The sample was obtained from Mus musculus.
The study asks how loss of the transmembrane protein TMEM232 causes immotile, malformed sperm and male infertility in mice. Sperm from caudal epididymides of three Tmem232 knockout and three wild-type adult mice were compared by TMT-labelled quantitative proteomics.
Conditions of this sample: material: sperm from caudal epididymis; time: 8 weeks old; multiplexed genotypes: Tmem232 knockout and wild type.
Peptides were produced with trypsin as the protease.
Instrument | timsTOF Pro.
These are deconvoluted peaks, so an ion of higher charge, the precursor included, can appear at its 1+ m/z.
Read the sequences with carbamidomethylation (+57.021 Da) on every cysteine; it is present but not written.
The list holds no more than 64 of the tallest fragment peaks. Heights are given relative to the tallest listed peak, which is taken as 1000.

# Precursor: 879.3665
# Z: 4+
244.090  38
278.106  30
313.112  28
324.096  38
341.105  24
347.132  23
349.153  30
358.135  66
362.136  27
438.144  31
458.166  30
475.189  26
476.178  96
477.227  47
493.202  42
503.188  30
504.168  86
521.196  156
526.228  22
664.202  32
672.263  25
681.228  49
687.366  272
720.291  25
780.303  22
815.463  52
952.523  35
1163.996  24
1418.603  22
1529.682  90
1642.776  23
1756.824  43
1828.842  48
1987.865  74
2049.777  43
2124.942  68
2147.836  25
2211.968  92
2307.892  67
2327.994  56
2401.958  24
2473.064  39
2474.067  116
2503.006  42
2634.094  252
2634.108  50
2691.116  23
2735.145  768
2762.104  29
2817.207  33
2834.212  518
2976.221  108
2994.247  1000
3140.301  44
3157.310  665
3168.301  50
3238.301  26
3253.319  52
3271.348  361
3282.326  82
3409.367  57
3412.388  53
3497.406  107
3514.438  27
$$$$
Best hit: DGANYCVTCFDSHCANICQECHKPIGADSK
Reliability: confident, 99%
Mods: only the fixed ones; Chemical formula: C142H216N44O51S5; Calculated mass: 3513.4265 Da; Mass error: +3.0 ppm; Intensity explained: 82%; Backbone bonds with an ion: 18 of 29; Protein: Four and a half LIM domains 4 (Fhl4, Q8CDC8); Location: 22-51; Taxon: Mus musculus; Neutral mass: 3513.437 Da; Residues whose order the peaks leave open: D1-A3, C14-A15, C18-C21, P24-I25, G26-K30
Fragment annotation: 477.227: y5; 687.366: y7; 815.463: y8; 952.523: y9; 1529.682: y13; 1642.776: y14; 1756.824: y15; 1987.865: y17; 2124.942: y18; 2211.968: y19; 1163.996: y20++; 2474.067: y21; 2634.094: y22; 2735.145: y23; 2834.212: y24; 2994.247: y25; 3157.310: y26; 3271.348: y27; 244.090: b3; 358.135: b4; 521.196: b5; 681.228: b6; 780.303: b7; 2817.207: y24-NH3; 2976.221: y25-H2O; 3140.301: y26-NH3; 3253.319: y27-H2O; 341.105: b4-NH3; 503.188: b5-H2O; 504.168: b5-NH3; 664.202: b6-NH3; 493.202: a5; 3514.438: p; 349.153: internal ANY; 438.144: internal NYC